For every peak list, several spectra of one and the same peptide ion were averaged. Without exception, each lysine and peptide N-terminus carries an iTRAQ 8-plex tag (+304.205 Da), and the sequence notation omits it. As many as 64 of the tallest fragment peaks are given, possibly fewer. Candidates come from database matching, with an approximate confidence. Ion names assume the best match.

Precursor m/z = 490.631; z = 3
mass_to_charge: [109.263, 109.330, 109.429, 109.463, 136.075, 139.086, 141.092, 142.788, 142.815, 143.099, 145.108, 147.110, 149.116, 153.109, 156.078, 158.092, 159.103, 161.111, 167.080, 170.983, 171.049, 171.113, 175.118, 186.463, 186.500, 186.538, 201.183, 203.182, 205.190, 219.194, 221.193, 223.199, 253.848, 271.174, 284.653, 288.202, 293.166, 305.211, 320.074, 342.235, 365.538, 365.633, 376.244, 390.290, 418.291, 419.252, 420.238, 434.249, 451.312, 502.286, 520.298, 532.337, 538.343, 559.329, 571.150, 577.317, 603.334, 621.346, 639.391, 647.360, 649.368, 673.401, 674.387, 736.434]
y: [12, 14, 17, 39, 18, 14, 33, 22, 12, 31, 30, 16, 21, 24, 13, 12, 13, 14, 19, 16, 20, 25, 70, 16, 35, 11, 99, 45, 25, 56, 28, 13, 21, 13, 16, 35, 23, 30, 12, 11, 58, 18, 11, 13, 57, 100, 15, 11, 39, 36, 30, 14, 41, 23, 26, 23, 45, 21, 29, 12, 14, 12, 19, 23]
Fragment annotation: 451.312 (y1) | 538.343 (y2) | 639.391 (y3) | 736.434 (y4) | 419.252 (b1) | 520.298 (b2) | 621.346 (b3) | 502.286 (b2-H2O) | 603.334 (b3-H2O) | 305.211 (tag ion)
Best match: NTTLPTSK
Certainty: high, 99%
Not ruled out: n/a
Mods: only the fixed ones
Matched intensity: 23%
Cleavages seen: 7 of 7

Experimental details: Organism(s): Arabidopsis thaliana. Spectra were acquired by HCD fragmentation.